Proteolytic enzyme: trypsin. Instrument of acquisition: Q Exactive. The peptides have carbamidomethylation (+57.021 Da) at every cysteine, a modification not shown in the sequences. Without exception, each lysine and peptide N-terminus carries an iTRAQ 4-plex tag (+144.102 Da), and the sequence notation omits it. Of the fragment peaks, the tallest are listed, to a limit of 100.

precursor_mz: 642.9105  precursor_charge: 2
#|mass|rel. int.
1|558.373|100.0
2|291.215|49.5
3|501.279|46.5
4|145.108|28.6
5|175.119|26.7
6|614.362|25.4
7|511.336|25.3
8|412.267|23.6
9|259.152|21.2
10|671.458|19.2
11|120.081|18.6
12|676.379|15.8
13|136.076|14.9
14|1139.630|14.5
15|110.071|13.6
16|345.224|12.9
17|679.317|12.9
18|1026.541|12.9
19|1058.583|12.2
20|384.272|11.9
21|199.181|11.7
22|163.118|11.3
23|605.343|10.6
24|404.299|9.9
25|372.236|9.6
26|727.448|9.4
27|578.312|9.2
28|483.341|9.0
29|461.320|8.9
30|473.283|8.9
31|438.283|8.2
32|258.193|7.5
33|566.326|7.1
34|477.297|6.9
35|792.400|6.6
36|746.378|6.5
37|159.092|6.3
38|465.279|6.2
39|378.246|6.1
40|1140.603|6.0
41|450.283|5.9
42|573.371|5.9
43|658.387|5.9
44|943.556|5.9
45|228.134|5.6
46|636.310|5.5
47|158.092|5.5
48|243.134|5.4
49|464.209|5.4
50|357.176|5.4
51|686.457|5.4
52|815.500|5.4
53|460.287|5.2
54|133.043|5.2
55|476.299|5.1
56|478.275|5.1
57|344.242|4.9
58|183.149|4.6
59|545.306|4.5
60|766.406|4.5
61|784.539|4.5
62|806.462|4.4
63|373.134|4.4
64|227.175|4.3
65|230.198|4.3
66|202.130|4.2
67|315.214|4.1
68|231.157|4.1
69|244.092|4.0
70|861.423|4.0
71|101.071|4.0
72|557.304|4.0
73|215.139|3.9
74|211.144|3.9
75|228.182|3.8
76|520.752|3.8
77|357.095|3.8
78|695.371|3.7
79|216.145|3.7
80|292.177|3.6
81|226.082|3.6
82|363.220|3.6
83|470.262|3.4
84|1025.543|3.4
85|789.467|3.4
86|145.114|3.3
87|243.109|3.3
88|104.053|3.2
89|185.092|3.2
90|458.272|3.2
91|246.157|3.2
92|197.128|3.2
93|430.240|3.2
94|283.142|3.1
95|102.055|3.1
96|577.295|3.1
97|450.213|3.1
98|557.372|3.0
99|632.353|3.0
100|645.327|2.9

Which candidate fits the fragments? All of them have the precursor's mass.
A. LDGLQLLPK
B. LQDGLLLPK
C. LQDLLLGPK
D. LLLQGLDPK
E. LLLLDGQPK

Final answer: C, LQDLLLGPK. Matches among the b and y ions: 3 for A, 5 for B, 9 for C, 2 for D and 2 for E.

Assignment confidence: high, 95%
Peaks accounted for: 101.071 [Imm-Q]; 145.108 [cleaved tag]; 230.198 [a1]; 258.193 [b1]; 291.215 [y1]; 357.176 [int(QDL)]; 450.283 [y7²⁺]; 470.262 [int(QDLL)]; 473.283 [a3]; 501.279 [b3]; 558.373 [y4]; 614.362 [b4]; 671.458 [y5]; 727.448 [b5]; 784.539 [y6]